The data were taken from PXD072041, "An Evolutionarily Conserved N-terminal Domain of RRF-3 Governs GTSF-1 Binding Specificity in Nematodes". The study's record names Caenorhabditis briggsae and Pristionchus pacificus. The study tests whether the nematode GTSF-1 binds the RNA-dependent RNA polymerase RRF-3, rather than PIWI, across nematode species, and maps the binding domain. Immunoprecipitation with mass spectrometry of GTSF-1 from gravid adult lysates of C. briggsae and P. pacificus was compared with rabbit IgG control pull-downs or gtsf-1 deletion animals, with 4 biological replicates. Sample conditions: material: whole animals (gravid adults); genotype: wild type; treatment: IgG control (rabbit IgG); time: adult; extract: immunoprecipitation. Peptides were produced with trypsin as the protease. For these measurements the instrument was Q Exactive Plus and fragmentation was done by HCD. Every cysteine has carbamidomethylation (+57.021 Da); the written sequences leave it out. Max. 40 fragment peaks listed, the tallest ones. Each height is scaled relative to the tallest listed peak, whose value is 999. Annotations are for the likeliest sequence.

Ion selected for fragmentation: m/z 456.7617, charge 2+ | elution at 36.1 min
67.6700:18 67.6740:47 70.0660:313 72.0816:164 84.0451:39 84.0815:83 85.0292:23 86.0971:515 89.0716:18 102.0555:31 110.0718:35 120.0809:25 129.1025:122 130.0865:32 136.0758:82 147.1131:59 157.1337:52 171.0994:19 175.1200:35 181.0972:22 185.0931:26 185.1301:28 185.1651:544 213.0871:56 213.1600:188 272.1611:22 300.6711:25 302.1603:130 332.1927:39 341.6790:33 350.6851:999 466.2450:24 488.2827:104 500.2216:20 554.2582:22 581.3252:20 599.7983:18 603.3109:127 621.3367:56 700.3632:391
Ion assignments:
y1 +K 147.1131
y3 +NA 332.1927
y5 +GV 488.2827
y6 +D 603.3109
y6++ 302.1603
y7 +P 700.3632
y7++ 350.6851
b2 +LV 213.1600
b6 581.3252
y1-H2O 129.1025
y1-NH3 130.0865
y7-H2O++ 341.6790
a2 185.1651
internal PD-CO 185.0931
internal PD 213.0871
internal PDGVNA 554.2582
imm(P) 70.0660
imm(V) 72.0816
imm(K-NH3) 84.0815
imm(L/I) 86.0971
What it could be: {"LVPDGVNAK": "almost certain, 98%"}
Modified residues: none
Molecular formula: C40H69N11O13
Monoisotopic mass: 911.5076 Da
Share of listed intensity explained: 86%
Bond coverage: 5 of 8
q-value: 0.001
Measured neutral mass: 911.509 Da
Order not shown by the fragments: L1-V2, G5-V6, N7-A8